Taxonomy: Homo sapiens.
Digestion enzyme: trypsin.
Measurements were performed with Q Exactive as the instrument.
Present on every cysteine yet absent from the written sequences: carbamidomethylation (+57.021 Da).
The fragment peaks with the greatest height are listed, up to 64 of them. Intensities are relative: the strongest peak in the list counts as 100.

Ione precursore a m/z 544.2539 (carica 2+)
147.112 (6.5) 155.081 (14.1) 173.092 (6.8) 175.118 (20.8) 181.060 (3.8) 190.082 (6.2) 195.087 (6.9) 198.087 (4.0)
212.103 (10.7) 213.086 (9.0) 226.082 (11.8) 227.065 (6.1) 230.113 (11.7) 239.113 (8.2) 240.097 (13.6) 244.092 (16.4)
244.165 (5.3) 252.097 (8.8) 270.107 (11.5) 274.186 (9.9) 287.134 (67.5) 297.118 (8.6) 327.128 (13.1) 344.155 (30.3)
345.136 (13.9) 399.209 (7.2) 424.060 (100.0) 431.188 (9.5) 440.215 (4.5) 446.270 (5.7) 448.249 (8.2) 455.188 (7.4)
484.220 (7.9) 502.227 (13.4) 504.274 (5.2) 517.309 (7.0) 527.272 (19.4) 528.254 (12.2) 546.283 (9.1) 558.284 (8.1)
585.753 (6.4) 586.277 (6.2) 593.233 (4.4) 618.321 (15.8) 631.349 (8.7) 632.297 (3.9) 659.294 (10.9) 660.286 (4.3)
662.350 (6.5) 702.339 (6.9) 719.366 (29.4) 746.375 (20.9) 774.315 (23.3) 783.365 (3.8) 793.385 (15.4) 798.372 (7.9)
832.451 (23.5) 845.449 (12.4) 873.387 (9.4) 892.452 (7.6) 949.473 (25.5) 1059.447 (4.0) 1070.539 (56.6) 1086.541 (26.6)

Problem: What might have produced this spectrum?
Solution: TQDAGIASGPGN, probability 99%

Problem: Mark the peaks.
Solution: 190.082 y2, 212.103 b2-H2O, 213.086 b2-NH3, 230.113 b2, 244.092 int(DAG), 270.107 y3-NH3, 287.134 y3, 327.128 b3-H2O, 344.155 y4, 345.136 b3, 431.188 y5, 455.188 b5-H2O, 502.227 y6, 558.284 a6, 586.277 b6, 783.365 b9-H2O

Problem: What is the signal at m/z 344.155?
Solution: Peak m/z 344.155 -> y4: the last 4 residues (GPGN), charge 1+.

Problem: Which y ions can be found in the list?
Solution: y2, y3, y4, y5 and y6.

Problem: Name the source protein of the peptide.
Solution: Vesicle-associated membrane protein 5 (VAMP5, O95183), residues 105 to 116.

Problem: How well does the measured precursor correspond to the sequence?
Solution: Calculation gives m/z 544.2544, hence an error of -0.8 ppm.